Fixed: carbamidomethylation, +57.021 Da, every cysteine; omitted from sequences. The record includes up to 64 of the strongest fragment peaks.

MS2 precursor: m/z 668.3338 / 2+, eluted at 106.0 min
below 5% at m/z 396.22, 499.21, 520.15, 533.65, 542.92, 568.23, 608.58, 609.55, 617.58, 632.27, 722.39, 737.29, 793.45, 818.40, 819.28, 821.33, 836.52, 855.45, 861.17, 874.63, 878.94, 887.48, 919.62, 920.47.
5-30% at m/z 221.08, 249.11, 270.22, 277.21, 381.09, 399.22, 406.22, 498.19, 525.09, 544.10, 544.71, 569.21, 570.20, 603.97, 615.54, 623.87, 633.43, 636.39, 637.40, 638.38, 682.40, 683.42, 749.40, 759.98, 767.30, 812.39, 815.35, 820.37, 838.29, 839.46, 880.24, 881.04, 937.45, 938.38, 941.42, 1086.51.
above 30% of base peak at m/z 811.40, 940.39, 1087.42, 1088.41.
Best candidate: TFFEELAVEDK[+8.0142] (0.99)
Mods: a heavy SILAC label on K11; Elemental formula: C55[13C]6H90N10[15N]2O21; Calculated mass: 1334.6485 Da; Explained intensity: 72%; Protein: ATP-binding cassette sub-family F member 1 (ABCF1, Q8NE71); Location: 40-50; Species: Homo sapiens; Neutral mass: 1334.653 Da
Annotation: 221.08: a2, 249.11: b2, 270.22: y2, 381.09: y3-H2O, 396.22: b3, 399.22: y3, 406.22: y7++, 498.19: y4, 499.21: y4 isotope, 525.09: b4, 544.10: y9++, 569.21: y5, 570.20: y5 isotope, 682.40: y6, 683.42: y6 isotope, 767.30: b6, 793.45: y7-H2O, 811.40: y7, 812.39: y7 isotope, 820.37: b7-H2O, 821.33: b7-H2O isotope, 838.29: b7, 839.46: b7 isotope, 937.45: b8, 938.38: b8 isotope, 940.39: y8, 941.42: y8 isotope, 1087.42: y9, 1088.41: y9 isotope

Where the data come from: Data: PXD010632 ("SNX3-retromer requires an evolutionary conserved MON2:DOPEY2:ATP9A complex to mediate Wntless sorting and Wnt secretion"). The sample was taken from Homo sapiens. The study identifies interaction partners of the retromer-associated sorting nexin SNX3 in human cells to understand how SNX3-retromer sorts the Wnt chaperone Wntless. GFP, GFP-SNX3 and GFP-SNX12 expressing RPE-1 cells were SILAC-labelled, immunoisolated with GFP traps, pooled and analysed together in one multiplexed LC-MS/MS dataset. Sample details: strain: RPE-1; material: cell lysate; extract: GFP nanotrap immunoprecipitation; silac channels: GFP (light), GFP-SNX3 (medium), GFP-SNX12 (heavy). The sample was digested using trypsin. The mass spectrometer used was LTQ Orbitrap Velos, with CID as the fragmentation method. Fragment tolerance: 0.5 m/z.